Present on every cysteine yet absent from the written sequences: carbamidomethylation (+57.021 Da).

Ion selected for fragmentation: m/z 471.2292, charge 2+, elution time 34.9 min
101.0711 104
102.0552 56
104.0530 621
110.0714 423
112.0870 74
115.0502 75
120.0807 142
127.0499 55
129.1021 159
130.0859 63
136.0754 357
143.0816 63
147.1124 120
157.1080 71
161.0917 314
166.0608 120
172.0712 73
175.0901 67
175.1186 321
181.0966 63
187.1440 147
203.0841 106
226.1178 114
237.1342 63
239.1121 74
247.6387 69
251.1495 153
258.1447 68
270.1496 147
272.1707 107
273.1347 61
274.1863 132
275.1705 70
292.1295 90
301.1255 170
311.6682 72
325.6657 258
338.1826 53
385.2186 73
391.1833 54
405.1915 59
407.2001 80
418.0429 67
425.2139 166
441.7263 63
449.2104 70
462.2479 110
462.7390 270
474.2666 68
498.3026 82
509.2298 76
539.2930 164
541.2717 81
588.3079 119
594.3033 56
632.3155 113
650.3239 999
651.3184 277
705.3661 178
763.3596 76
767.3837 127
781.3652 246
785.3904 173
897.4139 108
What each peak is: b6 (650.3239), M immonium (104.0530), H immonium (110.0714), y2 (161.0917), b6++ (325.6657), b7 (781.3652), b4 (425.2139), b2 (251.1495), b6-H2O (632.3155), Q immonium (101.0711), y3 (292.1295), b4-H2O (407.2001), b7-H2O (763.3596), y2-H2O (143.0816), b7++ (391.1833), b3 (338.1826)
Peptide: LHSSPQMAA
Probability correct: 95%
PTMs: none | Elemental formula: C39H64N12O13S | Monoisotopic mass: 940.4437 Da | Protein match: Scinderin (Scin, Q60604) | Location: 378-386 | Protein's organism: Mus musculus | Observed mass: 940.444 Da | Peptide ends: one end was not made by the enzyme | Order not fixed by the main ion series: L1-H2, P5-Q6

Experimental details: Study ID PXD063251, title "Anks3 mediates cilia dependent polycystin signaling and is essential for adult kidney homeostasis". Sample from Mus musculus. The study asks how Anks3 mediates cilia-dependent polycystin signaling in the kidney. Anks3 was immunoprecipitated from primary kidney cell cultures of an inducible Pkd1 conditional mouse line, with (Pkd1 knockout) or without (wild type) in vitro doxycycline induction, three mice each. The Anks3 interactors and phosphorylation changes were compared by label-free proteomics. Anti-Anks3 immunoprecipitation with Protein G magnetic beads; SDS-PAGE, 75 kDa band excised, in-gel reduction, alkylation and trypsin digestion; nanoACQUITY C18 nanoLC, Orbitrap HCD MS/MS, label-free quantitation, triplicate injections. Conditions of this sample: strain: Pkd1 flox/flox; Pax8rtTA; TetOCre; material: primary kidney cell culture; extract: anti-Anks3 immunoprecipitate, 75 kDa gel band. enzyme=trypsin. Instrument | Q Exactive Plus.